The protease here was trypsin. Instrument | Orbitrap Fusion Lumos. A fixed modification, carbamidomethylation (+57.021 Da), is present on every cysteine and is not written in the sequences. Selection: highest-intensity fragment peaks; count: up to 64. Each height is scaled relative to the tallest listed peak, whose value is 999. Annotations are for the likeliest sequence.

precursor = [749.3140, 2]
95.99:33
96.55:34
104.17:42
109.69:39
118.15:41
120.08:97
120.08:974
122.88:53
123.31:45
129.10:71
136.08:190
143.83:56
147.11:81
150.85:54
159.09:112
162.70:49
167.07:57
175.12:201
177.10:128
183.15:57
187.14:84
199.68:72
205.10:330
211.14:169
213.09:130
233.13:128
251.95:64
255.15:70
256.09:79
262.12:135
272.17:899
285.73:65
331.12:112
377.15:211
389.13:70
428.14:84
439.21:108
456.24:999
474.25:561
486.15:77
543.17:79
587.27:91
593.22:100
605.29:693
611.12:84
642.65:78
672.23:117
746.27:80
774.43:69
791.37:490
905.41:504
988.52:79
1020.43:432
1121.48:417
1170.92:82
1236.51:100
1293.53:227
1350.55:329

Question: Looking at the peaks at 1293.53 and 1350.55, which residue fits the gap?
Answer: The distance between the peaks is 57.02, which fits the residue mass of glycine (G), 57.02.

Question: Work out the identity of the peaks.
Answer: 175.12 (y1 +R); 272.17 (y2 +P); 605.29 (y4 +M[+15.9949]W); 791.37 (y5 +W); 905.41 (y6 +N); 1020.43 (y7 +D); 1121.48 (y8 +T); 1236.51 (y9 +D); 1293.53 (y10 +G); 1350.55 (y11 +G); 205.10 (b2 +FG); 262.12 (b3 +G); 377.15 (b4 +D); 593.22 (b6 +TD); 255.15 (y2-17); 177.10 (a2); 331.12 (TDN internal); 389.13 (GDTD internal); 120.08 (F immonium); 159.09 (W immonium)

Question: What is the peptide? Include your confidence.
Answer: FGGDTDNWM[+15.9949]WPR
Posterior probability: 0.90
Not ruled out: FGGDTDNWMW[+15.9949]PR 0.10
The doubt is over which residue is modified.